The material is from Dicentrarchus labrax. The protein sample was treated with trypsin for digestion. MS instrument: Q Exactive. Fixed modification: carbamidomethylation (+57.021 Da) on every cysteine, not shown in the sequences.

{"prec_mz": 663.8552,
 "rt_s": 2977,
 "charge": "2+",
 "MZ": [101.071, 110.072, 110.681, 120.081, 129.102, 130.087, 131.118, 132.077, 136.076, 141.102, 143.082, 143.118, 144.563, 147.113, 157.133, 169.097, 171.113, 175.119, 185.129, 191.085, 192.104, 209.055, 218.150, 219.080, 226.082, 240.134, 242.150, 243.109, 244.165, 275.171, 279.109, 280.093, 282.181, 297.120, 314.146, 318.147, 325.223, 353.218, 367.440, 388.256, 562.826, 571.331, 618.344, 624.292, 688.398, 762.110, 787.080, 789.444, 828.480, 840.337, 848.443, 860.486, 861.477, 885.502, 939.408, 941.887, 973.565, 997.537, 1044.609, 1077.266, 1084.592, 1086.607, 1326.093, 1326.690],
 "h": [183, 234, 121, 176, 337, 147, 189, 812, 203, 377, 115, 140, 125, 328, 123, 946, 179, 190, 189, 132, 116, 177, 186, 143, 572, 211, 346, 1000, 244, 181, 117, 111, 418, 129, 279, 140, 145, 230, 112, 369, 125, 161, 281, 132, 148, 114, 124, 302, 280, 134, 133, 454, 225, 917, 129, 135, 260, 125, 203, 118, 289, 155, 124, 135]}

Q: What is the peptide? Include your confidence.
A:
* NQAQGPLTEIGAK - very strong

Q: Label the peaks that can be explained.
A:
101.071	imm Q
129.102	y(1)-H2O
130.087	y(1)-NH3
147.113	y(1)
218.150	y(2)
226.082	b(2)-NH3
242.150	int. IGA
243.109	b(2)
275.171	y(3)
297.120	b(3)-NH3
314.146	b(3)
388.256	y(4)
618.344	y(6)
828.480	y(8)
885.502	y(9)
1084.592	y(11)